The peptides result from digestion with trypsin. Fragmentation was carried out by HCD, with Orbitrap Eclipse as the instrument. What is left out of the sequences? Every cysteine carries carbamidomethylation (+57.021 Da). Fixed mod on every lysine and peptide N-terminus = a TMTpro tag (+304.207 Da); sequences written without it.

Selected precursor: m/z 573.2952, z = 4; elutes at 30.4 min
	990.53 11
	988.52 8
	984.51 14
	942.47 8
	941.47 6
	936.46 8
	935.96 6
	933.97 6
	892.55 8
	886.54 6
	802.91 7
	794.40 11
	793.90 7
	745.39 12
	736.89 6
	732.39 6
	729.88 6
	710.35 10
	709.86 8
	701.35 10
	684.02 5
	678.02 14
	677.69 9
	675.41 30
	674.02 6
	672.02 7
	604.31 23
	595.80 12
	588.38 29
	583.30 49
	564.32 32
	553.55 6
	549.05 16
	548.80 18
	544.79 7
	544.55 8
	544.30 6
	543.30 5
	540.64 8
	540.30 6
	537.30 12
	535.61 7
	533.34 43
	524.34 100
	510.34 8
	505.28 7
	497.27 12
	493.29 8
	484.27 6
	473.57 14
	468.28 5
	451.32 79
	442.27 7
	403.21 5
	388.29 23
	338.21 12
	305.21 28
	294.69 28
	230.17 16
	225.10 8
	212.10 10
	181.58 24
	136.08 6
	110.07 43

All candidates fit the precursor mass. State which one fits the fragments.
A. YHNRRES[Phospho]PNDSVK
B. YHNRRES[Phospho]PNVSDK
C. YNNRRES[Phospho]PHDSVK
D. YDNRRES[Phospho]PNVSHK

The answer is D.

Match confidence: 99%
Ion assignments: 110.07 Imm-H | 136.08 Imm-Y | 294.69 y(2)²⁺ | 305.21 intact tag | 338.21 y(3)²⁺ | 451.32 y(1) | 468.28 b(1) | 493.29 y(6)²⁺ | 505.28 b(5)²⁺ | 548.80 precursor-H3PO4⁴⁺ | 549.05 precursor-H3PO4⁴⁺ 13C | 583.30 b(2) | 588.38 y(2) | 604.31 b(7)-H3PO4²⁺ | 675.41 y(3) | 709.86 b(9)-H3PO4²⁺ | 710.35 y(9)-H2O²⁺ | 802.91 b(11)-H3PO4²⁺